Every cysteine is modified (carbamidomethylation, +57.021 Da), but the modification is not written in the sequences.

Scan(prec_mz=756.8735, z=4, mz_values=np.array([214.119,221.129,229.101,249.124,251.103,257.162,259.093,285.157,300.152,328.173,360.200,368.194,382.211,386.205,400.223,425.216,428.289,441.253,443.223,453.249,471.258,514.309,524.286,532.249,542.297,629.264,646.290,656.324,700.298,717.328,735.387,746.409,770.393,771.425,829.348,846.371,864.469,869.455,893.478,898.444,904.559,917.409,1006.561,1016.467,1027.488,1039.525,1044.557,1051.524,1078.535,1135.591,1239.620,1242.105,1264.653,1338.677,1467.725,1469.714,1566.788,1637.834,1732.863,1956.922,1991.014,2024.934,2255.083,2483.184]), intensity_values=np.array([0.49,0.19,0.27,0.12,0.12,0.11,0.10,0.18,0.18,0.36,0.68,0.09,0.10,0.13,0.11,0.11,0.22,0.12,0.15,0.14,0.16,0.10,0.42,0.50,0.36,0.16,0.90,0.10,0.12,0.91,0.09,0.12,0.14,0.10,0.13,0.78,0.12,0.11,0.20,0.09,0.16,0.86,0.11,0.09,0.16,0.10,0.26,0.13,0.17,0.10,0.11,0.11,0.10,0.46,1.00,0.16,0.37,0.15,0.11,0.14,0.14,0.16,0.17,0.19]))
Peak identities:
214.12 → b3
229.10 → internal PM
257.16 → a4
259.09 → internal EE
285.16 → b4
360.20 → y3
368.19 → b5-H2O
386.21 → b5
425.22 → b6-H2O
441.25 → internal PMVL
443.22 → b6
524.29 → b7-H2O
532.25 → y5
542.30 → b7
629.26 → y6-NH3
646.29 → y6
700.30 → y7-NH3
717.33 → y7
770.39 → b9
829.35 → y8-NH3
846.37 → y8
869.46 → b10
917.41 → y9
1016.47 → y10
1242.11 → y24++
1637.83 → b18
1991.01 → b21-H2O
2024.93 → y20-H2O
2255.08 → y22
2483.18 → y24
Matches:
* AAAATGVPMVLSTAASHTIEEVAEANGDGQR	high
Modifications: none
Chemical formula: C125H206N38O47S
Theoretical neutral mass: 3023.4618 Da
Error: +1.0 ppm
Explained intensity: 58%
Protein match: Lactate 2-monooxygenase (SRIMR7_36960, A0ABY3ZBR5)
Protein positions: 120-150
Protein's organism: Streptomyces rimosus
Precursor neutral mass: 3023.465 Da

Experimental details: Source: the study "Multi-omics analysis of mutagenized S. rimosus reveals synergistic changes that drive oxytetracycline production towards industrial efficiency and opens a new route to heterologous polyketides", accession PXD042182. The sample is from Streptomyces rimosus subsp. rimosus. Experimental condition: material: cells. Proteins were proteolysed with trypsin. Instrument used: Q Exactive HF. Processing: isotope clusters collapsed and converted to charge 1; other peaks left as measured.